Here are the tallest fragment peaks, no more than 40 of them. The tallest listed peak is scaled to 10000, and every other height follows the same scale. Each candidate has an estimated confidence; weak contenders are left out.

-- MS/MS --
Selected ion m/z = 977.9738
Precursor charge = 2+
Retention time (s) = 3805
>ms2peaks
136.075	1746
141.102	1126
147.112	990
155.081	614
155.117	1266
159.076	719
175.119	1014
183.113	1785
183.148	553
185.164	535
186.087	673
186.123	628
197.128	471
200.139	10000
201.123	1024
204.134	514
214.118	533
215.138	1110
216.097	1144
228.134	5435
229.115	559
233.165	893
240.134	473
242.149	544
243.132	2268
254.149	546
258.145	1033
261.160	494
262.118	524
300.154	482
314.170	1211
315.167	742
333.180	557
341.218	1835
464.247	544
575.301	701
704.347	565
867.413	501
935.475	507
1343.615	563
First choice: NILEAAFNTNYEEIEK[Carbamidomethyl]
Estimated probability: 0.45
Alternatives: NILEAAFNTNYEEIE[Carbamidomethyl]K, probability 0.25
The doubt is over which residue is modified.
Neutral mass: 1953.933 Da
Fragment assignments (top candidate): 136.08 = imm Y, 186.12 = y1-H2O, 200.14 = a2, 204.13 = y1, 215.14 = int. LE-CO, 216.10 = int. NT, 228.13 = b2, 243.13 = int. LE, 262.12 = int. FN, 314.17 = int. LEA, 315.17 = y2-H2O, 333.18 = y2, 341.22 = b3, 575.30 = y4, 704.35 = y5, 867.41 = y6, 1343.62 = y10

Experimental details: Proteolysis: trypsin. Ion dissociation was performed by HCD.